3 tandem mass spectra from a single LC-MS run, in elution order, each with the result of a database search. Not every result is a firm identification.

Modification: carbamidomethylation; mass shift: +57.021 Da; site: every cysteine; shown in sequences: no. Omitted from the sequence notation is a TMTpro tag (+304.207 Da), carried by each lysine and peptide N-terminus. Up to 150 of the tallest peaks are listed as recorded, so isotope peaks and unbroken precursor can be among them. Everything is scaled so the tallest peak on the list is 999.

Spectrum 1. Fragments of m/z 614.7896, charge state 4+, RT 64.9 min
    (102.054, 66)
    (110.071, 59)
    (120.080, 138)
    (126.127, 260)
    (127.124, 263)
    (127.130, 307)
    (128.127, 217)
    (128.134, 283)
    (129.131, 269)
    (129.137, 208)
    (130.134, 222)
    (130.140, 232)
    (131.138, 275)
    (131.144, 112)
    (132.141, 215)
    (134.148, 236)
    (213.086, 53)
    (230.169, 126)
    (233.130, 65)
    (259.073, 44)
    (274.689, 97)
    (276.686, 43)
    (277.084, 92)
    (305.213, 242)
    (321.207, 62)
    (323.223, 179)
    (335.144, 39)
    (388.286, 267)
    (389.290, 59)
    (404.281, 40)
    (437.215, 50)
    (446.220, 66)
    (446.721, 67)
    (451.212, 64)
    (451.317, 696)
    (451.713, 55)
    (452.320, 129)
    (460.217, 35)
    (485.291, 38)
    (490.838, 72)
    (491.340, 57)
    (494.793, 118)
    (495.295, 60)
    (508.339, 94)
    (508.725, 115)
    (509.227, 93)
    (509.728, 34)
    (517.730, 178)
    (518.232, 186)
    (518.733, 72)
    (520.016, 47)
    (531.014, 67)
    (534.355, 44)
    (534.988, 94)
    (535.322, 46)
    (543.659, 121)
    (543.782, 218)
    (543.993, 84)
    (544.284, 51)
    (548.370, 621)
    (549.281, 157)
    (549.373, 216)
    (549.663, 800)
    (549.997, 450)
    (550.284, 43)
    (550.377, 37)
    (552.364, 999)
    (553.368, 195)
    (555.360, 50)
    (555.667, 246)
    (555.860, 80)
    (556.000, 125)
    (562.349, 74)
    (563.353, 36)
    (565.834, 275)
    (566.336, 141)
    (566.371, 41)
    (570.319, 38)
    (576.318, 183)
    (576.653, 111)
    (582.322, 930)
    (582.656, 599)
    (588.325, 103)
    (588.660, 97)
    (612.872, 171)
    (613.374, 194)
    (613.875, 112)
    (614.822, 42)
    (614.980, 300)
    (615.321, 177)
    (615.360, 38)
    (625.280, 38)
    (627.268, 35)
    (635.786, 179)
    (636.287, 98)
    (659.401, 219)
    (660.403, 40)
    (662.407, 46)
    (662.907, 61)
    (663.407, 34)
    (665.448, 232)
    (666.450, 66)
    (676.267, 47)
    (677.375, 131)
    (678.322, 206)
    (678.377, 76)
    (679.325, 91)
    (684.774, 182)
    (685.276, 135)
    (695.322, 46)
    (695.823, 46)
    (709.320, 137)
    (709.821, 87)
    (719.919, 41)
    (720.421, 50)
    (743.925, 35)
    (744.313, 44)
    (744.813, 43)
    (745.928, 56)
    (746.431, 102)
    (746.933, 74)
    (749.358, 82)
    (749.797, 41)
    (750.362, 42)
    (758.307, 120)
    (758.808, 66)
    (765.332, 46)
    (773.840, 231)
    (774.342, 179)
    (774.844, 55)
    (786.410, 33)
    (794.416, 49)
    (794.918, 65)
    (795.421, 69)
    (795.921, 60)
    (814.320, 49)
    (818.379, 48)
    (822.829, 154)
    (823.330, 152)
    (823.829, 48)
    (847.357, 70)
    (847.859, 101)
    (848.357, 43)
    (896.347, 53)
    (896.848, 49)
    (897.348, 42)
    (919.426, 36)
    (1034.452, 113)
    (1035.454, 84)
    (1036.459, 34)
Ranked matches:
- S[Phospho]QHSSGNGNDFEM[Oxidation]ITK (confidence 0.45)
- SQHS[Phospho]SGNGNDFEM[Oxidation]ITK (confidence 0.15)
- SQHSS[Phospho]GNGNDFEM[Oxidation]ITK (confidence 0.15)
The peaks do not settle the modification site.
Annotated peaks, assuming the first: 102.054 = imm(E), 110.071 = imm(H), 120.080 = imm(F), 126.127 = tag reporter, 127.124 = tag reporter, 127.130 = tag reporter, 128.127 = tag reporter, 128.134 = tag reporter, 129.131 = tag reporter, 129.137 = tag reporter, 130.134 = tag reporter, 130.140 = tag reporter, 131.138 = tag reporter, 131.144 = tag reporter, 132.141 = tag reporter, 134.148 = tag reporter, 276.686 = y2²⁺, 305.213 = intact tag, 451.317 = y1, 452.320 = y1 M+1, 534.355 = y2-H2O, 552.364 = y2, 553.368 = y2 M+1, 627.268 = b9²⁺, 635.786 = b10-H3PO4²⁺, 636.287 = b10-H3PO4²⁺ M+1, 665.448 = y3, 666.450 = y3 M+1, 676.267 = b10-NH3²⁺, 684.774 = b10²⁺, 685.276 = b10²⁺ M+1, 709.320 = b11-H3PO4²⁺, 709.821 = b11-H3PO4²⁺ M+1, 749.797 = b11-NH3²⁺, 758.307 = b11²⁺, 758.808 = b11²⁺ M+1, 773.840 = b12-H3PO4²⁺, 774.342 = b12-H3PO4²⁺ M+1, 774.844 = b12-H3PO4²⁺ M+2, 814.320 = b12-NH3²⁺, 822.829 = b12²⁺, 823.330 = b12²⁺ M+1, 823.829 = b12²⁺ M+2, 847.357 = b13-H3PO4²⁺, 847.859 = b13-H3PO4²⁺ M+1, 848.357 = b13-H3PO4²⁺ M+2, 896.347 = b13²⁺, 896.848 = b13²⁺ M+1, 897.348 = b13²⁺ M+2

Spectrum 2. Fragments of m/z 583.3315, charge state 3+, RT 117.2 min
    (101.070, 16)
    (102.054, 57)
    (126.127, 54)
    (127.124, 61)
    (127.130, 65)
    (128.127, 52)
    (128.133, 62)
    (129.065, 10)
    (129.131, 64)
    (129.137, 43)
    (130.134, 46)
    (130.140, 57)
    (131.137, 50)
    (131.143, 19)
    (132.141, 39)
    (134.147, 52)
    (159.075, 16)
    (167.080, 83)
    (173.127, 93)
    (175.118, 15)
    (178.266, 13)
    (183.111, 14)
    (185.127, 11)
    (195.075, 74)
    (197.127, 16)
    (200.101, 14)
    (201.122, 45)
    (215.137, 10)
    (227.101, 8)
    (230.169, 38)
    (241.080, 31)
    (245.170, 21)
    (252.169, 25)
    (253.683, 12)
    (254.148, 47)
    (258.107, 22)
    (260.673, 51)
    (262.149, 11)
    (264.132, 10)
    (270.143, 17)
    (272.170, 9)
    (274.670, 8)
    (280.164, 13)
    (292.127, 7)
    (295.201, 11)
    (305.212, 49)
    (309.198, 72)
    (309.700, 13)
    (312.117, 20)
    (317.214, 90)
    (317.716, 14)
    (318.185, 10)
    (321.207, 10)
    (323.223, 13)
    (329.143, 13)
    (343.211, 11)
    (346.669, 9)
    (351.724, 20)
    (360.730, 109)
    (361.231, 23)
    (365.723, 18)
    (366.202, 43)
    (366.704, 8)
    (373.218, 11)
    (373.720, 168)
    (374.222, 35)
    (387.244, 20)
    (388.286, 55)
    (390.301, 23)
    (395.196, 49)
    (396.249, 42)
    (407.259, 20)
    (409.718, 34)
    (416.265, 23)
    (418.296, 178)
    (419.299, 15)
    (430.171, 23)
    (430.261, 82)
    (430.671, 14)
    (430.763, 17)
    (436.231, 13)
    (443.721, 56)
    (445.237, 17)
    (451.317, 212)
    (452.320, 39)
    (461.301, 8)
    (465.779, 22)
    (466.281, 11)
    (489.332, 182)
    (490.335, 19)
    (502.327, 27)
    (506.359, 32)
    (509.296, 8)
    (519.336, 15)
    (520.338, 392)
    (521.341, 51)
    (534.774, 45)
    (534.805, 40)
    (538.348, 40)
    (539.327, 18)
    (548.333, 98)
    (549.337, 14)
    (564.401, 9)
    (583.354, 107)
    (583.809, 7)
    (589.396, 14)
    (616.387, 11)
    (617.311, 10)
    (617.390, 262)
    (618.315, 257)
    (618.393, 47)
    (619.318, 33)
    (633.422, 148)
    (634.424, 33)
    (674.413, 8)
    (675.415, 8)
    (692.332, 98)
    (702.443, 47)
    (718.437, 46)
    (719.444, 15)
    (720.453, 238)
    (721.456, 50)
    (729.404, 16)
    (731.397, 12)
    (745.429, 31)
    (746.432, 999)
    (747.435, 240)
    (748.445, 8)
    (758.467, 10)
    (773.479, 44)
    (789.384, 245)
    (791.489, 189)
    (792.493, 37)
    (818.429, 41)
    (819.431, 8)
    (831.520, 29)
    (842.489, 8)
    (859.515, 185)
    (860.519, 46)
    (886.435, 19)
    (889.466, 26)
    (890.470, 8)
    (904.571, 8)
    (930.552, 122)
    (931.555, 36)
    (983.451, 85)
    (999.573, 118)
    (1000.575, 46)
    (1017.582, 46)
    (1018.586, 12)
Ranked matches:
- IAQEIASLS[Phospho]K (confidence 0.99)
Annotated peaks: 101.070 = imm(Q), 102.054 = imm(E), 126.127 = tag reporter, 127.124 = tag reporter, 127.130 = tag reporter, 128.127 = tag reporter, 128.133 = tag reporter, 129.131 = tag reporter, 129.137 = tag reporter, 130.134 = tag reporter, 130.140 = tag reporter, 131.137 = tag reporter, 131.143 = tag reporter, 132.141 = tag reporter, 134.147 = tag reporter, 159.075 = int AS, 173.127 = int SL-CO, 183.111 = int SL-H2O, 185.127 = int IA, 200.101 = int AQ, 201.122 = int SL, 258.107 = int QE, 260.673 = y2-H3PO4²⁺, 305.212 = intact tag, 317.214 = y3-H3PO4²⁺, 317.716 = y3-H3PO4²⁺ M+1, 329.143 = int AQE, 360.730 = y4-H3PO4²⁺, 361.231 = y4-H3PO4²⁺ M+1, 366.202 = y3²⁺, 366.704 = y3²⁺ M+1, 390.301 = a1, 396.249 = y5-H3PO4²⁺, 409.718 = y4²⁺, 418.296 = b1, 419.299 = b1 M+1, 436.231 = y5-H2O²⁺, 445.237 = y5²⁺, 451.317 = y1, 452.320 = y1 M+1, 489.332 = b2, 490.335 = b2 M+1, 520.338 = y2-H3PO4, 521.341 = y2-H3PO4 M+1, 589.396 = a3, 617.390 = b3, 618.315 = y2, 618.393 = b3 M+1, 619.318 = y2 M+1, 633.422 = y3-H3PO4, 634.424 = y3-H3PO4 M+1, 718.437 = a4, 719.444 = a4 M+1, 720.453 = y4-H3PO4, 721.456 = y4-H3PO4 M+1, 729.404 = b4-NH3, 731.397 = y3, 746.432 = b4, 747.435 = b4 M+1, 791.489 = y5-H3PO4, 792.493 = y5-H3PO4 M+1, 818.429 = y4, 819.431 = y4 M+1, 831.520 = a5, 842.489 = b5-NH3, 859.515 = b5, 860.519 = b5 M+1, 889.466 = y5, 890.470 = y5 M+1, 904.571 = y6-H3PO4, 930.552 = b6, 931.555 = b6 M+1, 999.573 = b7-H2O, 1000.575 = b7-H2O M+1, 1017.582 = b7, 1018.586 = b7 M+1

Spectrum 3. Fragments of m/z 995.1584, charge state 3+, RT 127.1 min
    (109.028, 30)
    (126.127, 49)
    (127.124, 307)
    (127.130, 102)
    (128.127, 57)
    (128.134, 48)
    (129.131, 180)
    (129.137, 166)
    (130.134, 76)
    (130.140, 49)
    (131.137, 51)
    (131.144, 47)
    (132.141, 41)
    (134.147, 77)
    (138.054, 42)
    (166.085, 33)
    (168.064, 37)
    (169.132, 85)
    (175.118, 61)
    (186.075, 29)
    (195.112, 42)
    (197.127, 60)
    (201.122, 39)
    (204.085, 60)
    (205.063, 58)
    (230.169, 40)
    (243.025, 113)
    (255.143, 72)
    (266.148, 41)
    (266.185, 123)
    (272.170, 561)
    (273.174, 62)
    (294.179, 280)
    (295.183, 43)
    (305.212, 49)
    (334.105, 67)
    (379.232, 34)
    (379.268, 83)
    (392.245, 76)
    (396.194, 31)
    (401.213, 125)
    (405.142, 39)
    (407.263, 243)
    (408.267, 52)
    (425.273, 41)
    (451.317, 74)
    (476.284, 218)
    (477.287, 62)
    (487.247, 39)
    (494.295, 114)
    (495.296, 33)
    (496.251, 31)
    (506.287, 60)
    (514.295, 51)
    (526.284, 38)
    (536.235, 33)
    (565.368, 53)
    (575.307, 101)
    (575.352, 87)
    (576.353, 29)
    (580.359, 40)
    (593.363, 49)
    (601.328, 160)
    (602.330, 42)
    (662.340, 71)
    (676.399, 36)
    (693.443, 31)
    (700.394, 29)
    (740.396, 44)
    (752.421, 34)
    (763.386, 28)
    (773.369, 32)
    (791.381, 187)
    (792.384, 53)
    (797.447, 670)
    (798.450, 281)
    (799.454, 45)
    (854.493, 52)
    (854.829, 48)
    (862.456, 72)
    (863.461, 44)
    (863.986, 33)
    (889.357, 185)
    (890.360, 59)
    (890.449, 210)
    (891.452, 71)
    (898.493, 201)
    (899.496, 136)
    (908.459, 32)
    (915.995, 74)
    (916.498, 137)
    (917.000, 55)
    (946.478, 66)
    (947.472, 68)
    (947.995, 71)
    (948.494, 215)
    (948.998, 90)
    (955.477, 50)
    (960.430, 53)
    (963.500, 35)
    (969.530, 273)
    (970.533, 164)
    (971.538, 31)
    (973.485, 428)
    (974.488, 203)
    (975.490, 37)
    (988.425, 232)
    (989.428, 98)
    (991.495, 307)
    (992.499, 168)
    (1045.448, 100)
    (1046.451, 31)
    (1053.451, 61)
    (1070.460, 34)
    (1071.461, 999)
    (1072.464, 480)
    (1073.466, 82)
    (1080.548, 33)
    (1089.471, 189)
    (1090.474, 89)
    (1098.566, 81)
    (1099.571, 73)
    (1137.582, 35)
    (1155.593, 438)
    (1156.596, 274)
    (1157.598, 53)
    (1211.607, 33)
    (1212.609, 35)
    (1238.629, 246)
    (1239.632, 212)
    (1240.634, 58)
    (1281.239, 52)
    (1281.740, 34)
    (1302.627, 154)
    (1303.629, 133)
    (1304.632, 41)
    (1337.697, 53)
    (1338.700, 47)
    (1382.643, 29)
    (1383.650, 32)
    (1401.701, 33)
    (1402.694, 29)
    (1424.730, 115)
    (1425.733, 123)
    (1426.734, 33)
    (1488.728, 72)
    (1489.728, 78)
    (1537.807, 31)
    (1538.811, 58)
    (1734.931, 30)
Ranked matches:
- SNS[Phospho]SEVTPPVLSVM[Oxidation]GEATPVSIEPR (confidence 0.65)
- SNSS[Phospho]EVTPPVLSVM[Oxidation]GEATPVSIEPR (confidence 0.30)
The peaks do not settle the modification site.
Annotated peaks, assuming the first: 126.127 = tag reporter, 127.124 = tag reporter, 127.130 = tag reporter, 128.127 = tag reporter, 128.134 = tag reporter, 129.131 = tag reporter, 129.137 = tag reporter, 130.134 = tag reporter, 130.140 = tag reporter, 131.137 = tag reporter, 131.144 = tag reporter, 132.141 = tag reporter, 134.147 = tag reporter, 169.132 = int PV-CO, 175.118 = y1, 195.112 = int PP, 197.127 = int PV, 201.122 = int VT, 205.063 = int M[Oxidation]G, 255.143 = y2-NH3, 272.170 = y2, 273.174 = y2 M+1, 294.179 = int PPV, 295.183 = int PPV M+1, 305.212 = intact tag, 334.105 = int M[Oxidation]GE, 392.245 = b1, 401.213 = y3, 405.142 = int M[Oxidation]GEA, 407.263 = int PPVL, 408.267 = int PPVL M+1, 494.295 = int PPVLS, 495.296 = int PPVLS M+1, 506.287 = b2, 514.295 = y4, 526.284 = int PVSIE, 575.307 = b3-H3PO4, 593.363 = int PPVLSV, 601.328 = y5, 602.330 = y5 M+1, 662.340 = b4-H3PO4, 700.394 = y6, 791.381 = b5-H3PO4, 792.384 = b5-H3PO4 M+1, 797.447 = y7, 798.450 = y7 M+1, 799.454 = y7 M+2, 889.357 = b5, 890.360 = b5 M+1, 890.449 = b6-H3PO4, 891.452 = b6-H3PO4 M+1, 898.493 = y8, 899.496 = y8 M+1, 915.995 = y18-CH4SO²⁺, 916.498 = y18-CH4SO²⁺ M+1, 917.000 = y18-CH4SO²⁺ M+2, 947.995 = y18²⁺, 960.430 = a6, 969.530 = y9, 970.533 = y9 M+1, 971.538 = y9 M+2, 988.425 = b6, 989.428 = b6 M+1, 991.495 = b7-H3PO4, 992.499 = b7-H3PO4 M+1, 1071.461 = b7-H2O, 1072.464 = b7-H2O M+1, 1073.466 = b7-H2O M+2, 1089.471 = b7, 1090.474 = b7 M+1, 1098.566 = y10, 1099.571 = y10 M+1, 1137.582 = y11-H2O, 1155.593 = y11, 1156.596 = y11 M+1, 1157.598 = y11 M+2, 1238.629 = y12-CH4SO, 1239.632 = y12-CH4SO M+1, 1240.634 = y12-CH4SO M+2, 1302.627 = y12, 1303.629 = y12 M+1, 1304.632 = y12 M+2, 1337.697 = y13-CH4SO, 1338.700 = y13-CH4SO M+1, 1382.643 = b10, 1383.650 = b10 M+1, 1401.701 = y13, 1402.694 = y13 M+1, 1424.730 = y14-CH4SO, 1425.733 = y14-CH4SO M+1, 1426.734 = y14-CH4SO M+2, 1488.728 = y14, 1489.728 = y14 M+1, 1537.807 = y15-CH4SO, 1538.811 = y15-CH4SO M+1

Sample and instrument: Experimental condition: fraction: 6. Cleavage enzyme: trypsin. Precursors were fragmented using HCD.